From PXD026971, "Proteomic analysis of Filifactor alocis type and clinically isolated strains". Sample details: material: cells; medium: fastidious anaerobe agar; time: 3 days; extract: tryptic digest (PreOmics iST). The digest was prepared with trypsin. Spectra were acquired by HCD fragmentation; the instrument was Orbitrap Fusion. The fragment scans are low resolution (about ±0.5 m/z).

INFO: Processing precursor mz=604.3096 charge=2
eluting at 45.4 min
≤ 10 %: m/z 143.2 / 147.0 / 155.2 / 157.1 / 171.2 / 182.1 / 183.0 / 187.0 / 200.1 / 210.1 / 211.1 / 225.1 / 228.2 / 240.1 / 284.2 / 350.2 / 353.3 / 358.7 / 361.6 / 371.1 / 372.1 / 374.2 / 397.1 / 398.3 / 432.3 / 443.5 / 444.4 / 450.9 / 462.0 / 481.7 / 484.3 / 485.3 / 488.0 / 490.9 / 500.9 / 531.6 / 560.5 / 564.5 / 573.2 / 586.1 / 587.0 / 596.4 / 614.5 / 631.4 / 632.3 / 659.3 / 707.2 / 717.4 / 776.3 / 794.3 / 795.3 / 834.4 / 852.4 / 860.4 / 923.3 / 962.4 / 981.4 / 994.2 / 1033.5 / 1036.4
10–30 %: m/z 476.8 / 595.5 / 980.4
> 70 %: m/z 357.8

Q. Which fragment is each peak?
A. precursor-H2O++ (595.5), y8 (980.4), a2 (200.1), y6 (794.3), y5 (631.4), y7 (923.3), y3 (371.1), y8 isotope (981.4), y1 (147.0), y4 (484.3), y8++ (490.9), y2 (284.2), y5 isotope (632.3), y6 isotope (795.3), b2 (228.2), b4-NH3 (397.1), b2-H2O (210.1), y4 isotope (485.3)

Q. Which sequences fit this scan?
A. QVGEYFLSHK
Probability correct: 0.99
Could also be: none in contention